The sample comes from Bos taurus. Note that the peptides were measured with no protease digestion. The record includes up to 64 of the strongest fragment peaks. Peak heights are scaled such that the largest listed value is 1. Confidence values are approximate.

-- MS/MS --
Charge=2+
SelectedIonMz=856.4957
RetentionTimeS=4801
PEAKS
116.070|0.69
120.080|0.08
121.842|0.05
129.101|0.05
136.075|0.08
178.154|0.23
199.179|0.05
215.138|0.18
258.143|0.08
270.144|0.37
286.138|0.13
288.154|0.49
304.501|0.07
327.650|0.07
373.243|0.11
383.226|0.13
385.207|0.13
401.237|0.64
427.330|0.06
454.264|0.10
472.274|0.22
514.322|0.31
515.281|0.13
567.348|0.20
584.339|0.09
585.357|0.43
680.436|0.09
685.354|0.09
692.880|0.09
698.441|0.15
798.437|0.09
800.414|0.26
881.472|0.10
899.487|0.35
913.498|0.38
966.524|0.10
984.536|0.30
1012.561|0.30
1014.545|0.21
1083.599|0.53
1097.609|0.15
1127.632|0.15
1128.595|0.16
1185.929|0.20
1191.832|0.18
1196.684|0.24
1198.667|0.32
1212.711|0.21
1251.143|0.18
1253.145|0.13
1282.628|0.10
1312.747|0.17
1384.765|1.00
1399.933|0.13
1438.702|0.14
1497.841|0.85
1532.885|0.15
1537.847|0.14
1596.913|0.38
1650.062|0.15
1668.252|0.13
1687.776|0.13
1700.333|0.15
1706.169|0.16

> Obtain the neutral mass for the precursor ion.
1710.977 Da, calculated as (m/z − 1.00728) × 2.

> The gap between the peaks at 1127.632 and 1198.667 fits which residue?
The peaks are 71.035 apart, matching alanine (A) with residue mass 71.037.

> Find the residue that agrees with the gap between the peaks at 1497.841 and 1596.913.
That is a gap of 99.072, so it matches valine (V) (residue mass 99.068).

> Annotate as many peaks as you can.
116.070,y1 +P
215.138,y2 +V
913.498,y9
1014.545,y10 +T
1127.632,y11 +L
1198.667,y12 +A
288.154,b3 +SSI
401.237,b4 +I
514.322,b5 +I
585.357,b6 +A
698.441,b7 +L
1212.711,b12
1384.765,b14 +DG
692.880,b14 2+
1497.841,b15 +L
1596.913,b16 +V
270.144,b3-H2O
383.226,b4-H2O
567.348,b6-H2O
680.436,b7-H2O
373.243,a4
286.138,internal-LDG
385.207,internal-DGLV

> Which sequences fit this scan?
* SSIIIALTDGKLDGLVP: almost certain, 99%

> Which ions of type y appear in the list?
y1, y2, y9, y10, y11 and y12.